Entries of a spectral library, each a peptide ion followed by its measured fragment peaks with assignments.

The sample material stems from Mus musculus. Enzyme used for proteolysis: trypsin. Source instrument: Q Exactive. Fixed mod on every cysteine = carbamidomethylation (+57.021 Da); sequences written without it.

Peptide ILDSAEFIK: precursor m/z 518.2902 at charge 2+
    84.044 (7.78%) "immonium E-H2O"
    84.080 (13.81%) "immonium K-NH3"
    86.096 (100.00%) "immonium L/I"
    91.057 (2.18%)
    101.070 (3.02%)
    102.055 (5.85%) "immonium E"
    110.071 (6.07%)
    120.080 (19.59%) "immonium F"
    129.102 (14.03%) "y1-H2O"
    130.065 (2.04%)
    130.086 (3.00%) "y1-NH3"
    136.076 (6.91%)
    145.096 (2.65%)
    146.063 (1.91%)
    147.111 (6.45%) "y1"
    149.045 (2.52%)
    159.090 (2.04%)
    167.055 (7.09%)
    173.092 (2.61%)
    173.127 (2.42%)
    178.053 (1.79%)
    199.179 (20.58%) "a2"
    201.124 (2.04%)
    212.101 (3.03%)
    226.116 (2.02%)
    227.174 (3.84%) "b2"
    239.094 (2.18%)
    260.197 (1.96%) "y2"
    281.049 (2.48%)
    299.061 (24.17%)
    344.972 (4.65%)
    359.031 (3.14%)
    403.142 (4.05%) "internal DSAE"
    407.267 (3.49%) "y3"
    415.033 (3.59%)
    550.210 (2.70%)
    663.288 (1.82%)
    694.383 (4.48%) "y6"
    809.394 (14.25%) "y7"
    922.487 (5.00%) "y8"
Confidence: secure, 99%

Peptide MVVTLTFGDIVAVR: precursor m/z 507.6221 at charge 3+
    84.044 (4.68%)
    84.080 (56.35%)
    85.010 (3.42%)
    86.096 (100.00%) "immonium L/I"
    88.039 (2.69%) "immonium D"
    90.054 (5.41%)
    92.016 (3.10%)
    101.071 (2.86%)
    104.053 (3.79%) "immonium M"
    120.080 (47.27%) "immonium F"
    129.102 (39.58%)
    136.076 (4.51%)
    141.102 (3.26%)
    143.117 (11.24%) "internal VA-CO"
    160.043 (2.97%)
    169.097 (3.11%)
    171.111 (2.99%) "internal VA"
    175.119 (5.15%) "y1"
    187.143 (10.10%) "internal TL-CO"
    191.106 (5.71%)
    194.028 (3.23%)
    201.122 (4.04%) "internal VT"
    203.120 (12.71%) "a2"
    215.138 (3.88%) "internal TL"
    231.114 (4.87%) "b2"
    241.060 (3.26%)
    280.153 (8.80%)
    282.184 (4.46%)
    345.224 (15.94%) "y3"
    444.287 (22.84%) "y4"
    466.306 (3.20%)
    473.251 (9.38%)
    557.382 (4.40%) "y5"
    579.385 (4.81%)
    659.336 (10.20%)
    672.391 (3.82%) "y6"
    729.438 (4.17%) "y7"
    876.497 (3.52%) "y8"
    888.811 (2.75%)
    1121.850 (2.87%)
Confidence: secure, 99%